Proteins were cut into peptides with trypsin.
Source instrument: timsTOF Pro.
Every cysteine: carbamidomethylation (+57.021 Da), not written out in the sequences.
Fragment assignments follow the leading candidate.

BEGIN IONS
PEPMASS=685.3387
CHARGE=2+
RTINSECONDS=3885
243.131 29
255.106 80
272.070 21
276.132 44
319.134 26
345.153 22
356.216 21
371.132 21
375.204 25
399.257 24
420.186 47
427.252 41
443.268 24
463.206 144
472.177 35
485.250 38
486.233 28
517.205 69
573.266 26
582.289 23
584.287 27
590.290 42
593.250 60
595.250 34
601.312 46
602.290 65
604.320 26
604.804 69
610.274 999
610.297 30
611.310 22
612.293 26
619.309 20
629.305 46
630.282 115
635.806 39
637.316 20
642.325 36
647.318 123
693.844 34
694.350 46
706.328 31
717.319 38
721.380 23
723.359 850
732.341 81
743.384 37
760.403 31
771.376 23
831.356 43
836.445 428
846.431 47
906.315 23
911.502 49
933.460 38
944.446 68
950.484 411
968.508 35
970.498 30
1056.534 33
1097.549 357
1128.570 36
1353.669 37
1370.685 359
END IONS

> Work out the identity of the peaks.
463.21 y3; 610.27 y4; 723.36 y5; 836.45 y6; 950.48 y7; 1097.55 y8; 420.19 b4; 647.32 b6; 760.40 b7; 593.25 y4-NH3; 706.33 y5-NH3; 933.46 y7-NH3; 255.11 b3-H2O; 517.21 b5-NH3; 629.31 b6-H2O; 630.28 b6-NH3; 276.13 int QF; 375.20 int FNL

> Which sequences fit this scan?
GSQFNLIFQCR
Confidence: almost certain